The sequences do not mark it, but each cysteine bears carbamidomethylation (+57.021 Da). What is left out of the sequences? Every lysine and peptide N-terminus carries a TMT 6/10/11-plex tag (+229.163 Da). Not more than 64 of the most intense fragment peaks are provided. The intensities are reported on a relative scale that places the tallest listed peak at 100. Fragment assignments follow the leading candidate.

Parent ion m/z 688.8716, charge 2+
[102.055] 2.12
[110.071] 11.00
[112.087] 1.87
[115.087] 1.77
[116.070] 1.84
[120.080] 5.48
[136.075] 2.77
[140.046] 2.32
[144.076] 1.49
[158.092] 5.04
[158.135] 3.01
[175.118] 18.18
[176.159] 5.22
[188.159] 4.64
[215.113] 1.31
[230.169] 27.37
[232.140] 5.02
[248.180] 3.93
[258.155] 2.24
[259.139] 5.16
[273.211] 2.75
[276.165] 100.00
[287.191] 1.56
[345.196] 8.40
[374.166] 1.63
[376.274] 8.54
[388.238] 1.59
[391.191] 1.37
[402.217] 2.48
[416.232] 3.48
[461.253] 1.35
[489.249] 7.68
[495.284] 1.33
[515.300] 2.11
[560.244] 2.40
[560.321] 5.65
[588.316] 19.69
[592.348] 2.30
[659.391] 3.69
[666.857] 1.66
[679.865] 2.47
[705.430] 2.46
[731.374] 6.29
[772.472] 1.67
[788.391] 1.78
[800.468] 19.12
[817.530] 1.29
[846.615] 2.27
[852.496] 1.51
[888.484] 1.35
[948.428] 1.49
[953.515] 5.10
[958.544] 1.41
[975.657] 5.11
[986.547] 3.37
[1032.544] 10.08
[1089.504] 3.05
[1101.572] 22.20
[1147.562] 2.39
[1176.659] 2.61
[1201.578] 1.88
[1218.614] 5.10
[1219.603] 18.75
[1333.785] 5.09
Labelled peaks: 175.118 (y1), 276.165 (y2), 391.191 (y3), 888.484 (y7), 1032.544 (y9), 345.196 (b1), 402.217 (b2), 489.249 (b3), 588.316 (b4), 800.468 (b6), 986.547 (b7), 1101.572 (b8), 158.092 (y1-17), 258.155 (y2-18), 259.139 (y2-17), 374.166 (y3-17), 560.244 (y4-17), 461.253 (a3), 560.321 (a4), 772.472 (a6), 679.865 (p-18^2), 112.087 (Imm-R-17), 230.169 (cleaved tag)
Candidates, best first:
1. DGSVVLWDTR: 99%
Monoisotopic mass: 1375.7299 Da | Precursor mass error: -0.9 ppm | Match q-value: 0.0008 | Taxon: Nematostella vectensis | Precursor neutral mass: 1375.729 Da | Residues the ladder does not order: V5-L6

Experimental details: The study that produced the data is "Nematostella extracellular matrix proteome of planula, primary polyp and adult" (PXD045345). The sample derives from Nematostella vectensis. Conditions of this sample: material: decellularized mesoglea (extracellular matrix). Proteins were subjected to digestion with trypsin. Source instrument: Q Exactive.